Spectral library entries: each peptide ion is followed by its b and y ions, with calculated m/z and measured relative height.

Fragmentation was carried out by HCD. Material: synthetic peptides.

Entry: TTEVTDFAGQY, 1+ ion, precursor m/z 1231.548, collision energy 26
(1050.4739 0.75) b10; (1029.4524 0.07) y9; (922.4153 0.33) b9; (900.4098 0.13) y8; (865.3938 1.00) b8; (801.3414 0.35) y7; (794.3567 0.74) b7; (700.2937 0.27) y6;
(647.2883 0.63) b6; (585.2667 0.41) y5; (532.2613 0.21) b5; (438.1983 0.13) y4; (431.2137 0.33) b4; (367.1612 0.16) y3; (332.1452 0.23) b3; (310.1397 0.13) y2;
(203.1026 0.03) b2

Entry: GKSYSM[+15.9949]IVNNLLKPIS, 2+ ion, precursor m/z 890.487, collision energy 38
(1336.6930 0.03) b12; (1223.6089 0.08) b11; (1110.5248 0.13) b10; (996.4819 0.12) b9; (882.4390 0.15) b8; (783.3705 0.18) b7; (670.2865 0.11) b6; (612.3081 0.05) b11++;
(557.3657 0.03) y5; (555.7661 0.05) b10++; (523.2511 0.05) b5; (444.2816 0.45) y4; (436.2191 0.10) b4; (316.1867 1.00) y3; (273.1557 0.20) b3; (219.1339 0.24) y2;
(186.1237 0.44) b2

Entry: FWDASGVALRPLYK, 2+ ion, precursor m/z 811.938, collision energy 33
(1476.7634 0.08) b13; (1475.8005 0.04) y13; (1313.7001 0.05) b12; (1289.7212 1.00) y12; (1174.6942 0.47) y11; (1103.6571 0.71) y10; (1016.6251 0.57) y9; (959.6036 0.16) y8;
(860.5353 0.61) y7; (834.3781 0.02) b8; (789.4981 0.19) y6; (763.3409 0.05) b7; (738.4039 0.17) y13++; (676.4141 0.16) y5; (664.2725 0.05) b6; (657.3537 0.01) b12++;
(645.3643 0.11) y12++; (607.2511 0.03) b5; (587.8508 0.15) y11++; (552.3322 0.03) y10++; (520.3130 0.22) y4; (520.2191 0.12) b4; (449.1819 0.64) b3; (423.2602 0.01) y3;
(334.1550 0.48) b2; (310.1761 0.17) y2; (147.1128 0.12) y1